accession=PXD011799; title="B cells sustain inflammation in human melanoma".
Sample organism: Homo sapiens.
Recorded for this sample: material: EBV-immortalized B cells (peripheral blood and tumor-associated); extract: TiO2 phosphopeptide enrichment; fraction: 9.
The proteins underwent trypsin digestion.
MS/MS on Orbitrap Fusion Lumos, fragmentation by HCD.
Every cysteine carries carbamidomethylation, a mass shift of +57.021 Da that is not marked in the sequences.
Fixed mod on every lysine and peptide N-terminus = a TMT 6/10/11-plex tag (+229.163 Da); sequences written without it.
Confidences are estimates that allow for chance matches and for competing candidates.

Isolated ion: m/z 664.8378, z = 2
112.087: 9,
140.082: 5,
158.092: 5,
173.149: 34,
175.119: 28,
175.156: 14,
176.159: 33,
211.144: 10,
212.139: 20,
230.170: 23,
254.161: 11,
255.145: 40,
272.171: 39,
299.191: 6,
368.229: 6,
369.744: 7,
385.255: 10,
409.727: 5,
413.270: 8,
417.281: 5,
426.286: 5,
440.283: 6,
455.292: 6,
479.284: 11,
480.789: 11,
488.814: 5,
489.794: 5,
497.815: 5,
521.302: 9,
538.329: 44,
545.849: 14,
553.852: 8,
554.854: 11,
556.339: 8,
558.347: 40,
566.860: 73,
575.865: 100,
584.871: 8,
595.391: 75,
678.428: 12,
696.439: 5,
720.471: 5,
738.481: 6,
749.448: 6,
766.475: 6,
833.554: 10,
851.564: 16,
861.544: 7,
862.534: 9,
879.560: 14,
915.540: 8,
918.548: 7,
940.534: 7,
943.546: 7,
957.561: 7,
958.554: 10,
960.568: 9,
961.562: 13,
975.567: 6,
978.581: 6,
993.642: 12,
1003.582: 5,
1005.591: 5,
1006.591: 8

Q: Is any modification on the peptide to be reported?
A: Yes, it bears phosphorylation on S1 and phosphorylation on T3.

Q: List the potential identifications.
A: S[+79.9663]RT[+79.9663]PLLPR
Probability correct: 99%

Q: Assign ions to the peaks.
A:
| m/z | ion |
|---|---|
| 175.119 | y1 +R |
| 272.171 | y2 +P |
| 385.255 | y3 +L |
| 595.391 | y5 +PL |
| 158.092 | y1-NH3 |
| 254.161 | y2-H2O |
| 255.145 | y2-NH3 |
| 368.229 | y3-NH3 |
| 678.428 | y6-H3PO4 |
| 455.292 | b2-H3PO4 |
| 112.087 | R-NH3 immonium |
| 230.170 | intact tag |

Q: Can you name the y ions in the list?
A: y1, y2, y3 and y5.

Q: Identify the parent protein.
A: Serine/arginine repetitive matrix protein 2 (SRRM2, Q9UQ35), residues 2032 to 2039.

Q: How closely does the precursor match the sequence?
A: Calculated m/z 664.8381 implies an error of -0.5 ppm.